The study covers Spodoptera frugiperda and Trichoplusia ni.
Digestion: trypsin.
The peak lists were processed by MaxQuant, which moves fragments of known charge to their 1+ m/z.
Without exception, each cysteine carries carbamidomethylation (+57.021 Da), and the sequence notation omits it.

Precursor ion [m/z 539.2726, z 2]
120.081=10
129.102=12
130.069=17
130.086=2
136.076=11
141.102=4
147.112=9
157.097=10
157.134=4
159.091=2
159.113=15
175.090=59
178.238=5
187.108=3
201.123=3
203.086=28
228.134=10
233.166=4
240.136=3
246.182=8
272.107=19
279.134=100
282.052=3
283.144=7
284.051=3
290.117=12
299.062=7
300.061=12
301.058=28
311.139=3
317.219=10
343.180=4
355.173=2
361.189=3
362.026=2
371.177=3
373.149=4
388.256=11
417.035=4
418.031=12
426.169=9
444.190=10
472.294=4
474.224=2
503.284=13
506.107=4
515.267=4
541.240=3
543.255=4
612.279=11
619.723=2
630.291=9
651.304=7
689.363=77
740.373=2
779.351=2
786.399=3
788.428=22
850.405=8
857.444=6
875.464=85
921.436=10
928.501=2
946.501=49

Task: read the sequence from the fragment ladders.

The precursor sits at m/z 539.2726 with charge 2+, so the neutral mass is 1076.531 Da.

y ladder (C-terminus first), start = water + proton (19.018):
y1 147.112: +128.094 = K
y2 246.182: +99.070 = V
y3 317.219: +71.037 = A
y4 388.256: +71.037 = A
y5 503.284: +115.028 = D
y6 689.363: +186.079 = W
y7 788.428: +99.065 = V
y8 875.464: +87.036 = S
y9 946.501: +71.037 = A
From the last y ion up to MH+: 131.04 = M

b series, reading in from the N-terminus, initial value a proton (1.007):
b2 203.086: +202.079 = a gap, perhaps A + M, or D + S, or T + T
b3 290.117: +87.031 = S

The peptide matched here is MASVWDAAVK; its mass is calculated as 1076.532 Da.

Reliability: 99%
Peak annotations: y1-H2O (129.102), y1-NH3 (130.086), y1 (147.112), imm(W) (159.091), int. SV-CO (159.113), a2 (175.090), int. SV (187.108), b2 (203.086), y2 (246.182), b3-H2O (272.107), b3 (290.117), y3 (317.219), b4-H2O (371.177), int. WDA (373.149), y4 (388.256), int. WDAA (444.190), y5 (503.284), y6 (689.363), y7 (788.428), y8 (875.464), y9 (946.501)